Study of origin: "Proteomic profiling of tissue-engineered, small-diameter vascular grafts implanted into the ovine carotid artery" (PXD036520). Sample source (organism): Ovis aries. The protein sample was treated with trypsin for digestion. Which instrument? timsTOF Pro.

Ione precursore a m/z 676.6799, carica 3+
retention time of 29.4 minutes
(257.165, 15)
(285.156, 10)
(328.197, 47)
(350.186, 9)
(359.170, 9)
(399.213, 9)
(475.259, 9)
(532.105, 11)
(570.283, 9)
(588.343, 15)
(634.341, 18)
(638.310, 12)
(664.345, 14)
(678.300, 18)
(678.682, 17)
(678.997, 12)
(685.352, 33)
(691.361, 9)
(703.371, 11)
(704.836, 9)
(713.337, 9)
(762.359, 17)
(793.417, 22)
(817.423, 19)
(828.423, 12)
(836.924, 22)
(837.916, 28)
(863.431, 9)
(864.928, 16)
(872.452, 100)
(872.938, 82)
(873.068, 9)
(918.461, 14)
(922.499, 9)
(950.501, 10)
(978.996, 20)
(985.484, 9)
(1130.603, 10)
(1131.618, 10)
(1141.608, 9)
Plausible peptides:
* AGGVASGFNHVLTNDLTAQR (confident)
PTMs: none; Formula: C86H138N28O29; Calculated mass: 2027.0185 Da; Intensity explained: 47%; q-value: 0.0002; Observed mass: 2027.018 Da; Order taken from the database: G3-V4, G7-F8, V11-L12, T17-A18, Q19-R20
What each peak is:
475.259: y4
588.343: y5 +L
703.371: y6 +D
817.423: y7 +N
918.461: y8 +T
1130.603: y10 +VL
634.341: y11^2 +H
691.361: y12^2 +N
793.417: y14^2 +GF
836.924: y15^2 +S
872.452: y16^2 +A
950.501: y18^2 +GV
978.996: y19^2 +G
285.156: b4
863.431: b18^2
685.352: y6-H2O
828.423: y15-NH3^2